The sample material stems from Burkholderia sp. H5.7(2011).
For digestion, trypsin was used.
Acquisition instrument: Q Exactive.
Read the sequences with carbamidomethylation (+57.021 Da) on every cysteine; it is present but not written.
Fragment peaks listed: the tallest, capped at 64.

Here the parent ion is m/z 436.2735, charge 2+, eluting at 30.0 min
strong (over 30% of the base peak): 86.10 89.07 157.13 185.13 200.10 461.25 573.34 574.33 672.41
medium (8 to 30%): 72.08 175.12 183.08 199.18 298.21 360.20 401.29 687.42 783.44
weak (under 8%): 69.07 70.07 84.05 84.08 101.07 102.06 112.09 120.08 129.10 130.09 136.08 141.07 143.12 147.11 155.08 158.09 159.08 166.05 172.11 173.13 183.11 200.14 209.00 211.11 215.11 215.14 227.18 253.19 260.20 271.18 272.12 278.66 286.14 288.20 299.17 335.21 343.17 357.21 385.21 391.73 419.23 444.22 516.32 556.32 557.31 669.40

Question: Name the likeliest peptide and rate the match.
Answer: ALILTGAGR, confident

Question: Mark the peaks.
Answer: Imm-L/I (86.10); Imm-R-17 (112.09); int. TG-18 (141.07); a2 (157.13); y1-17 (158.09); int. TG (159.08); y1 (175.12); b2 (185.13); int. LI-28 (199.18); y2-17 (215.11); int. LT (215.14); int. LI (227.18); y6-18^2 (278.66); b3 (298.21); y7-18^2 (335.21); y4-17 (343.17); y4 (360.20); y5-17 (444.22); y5 (461.25); y6-18 (556.32); y6 (574.33); y7-18 (669.40); y7 (687.42)

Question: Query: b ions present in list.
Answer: b2 and b3.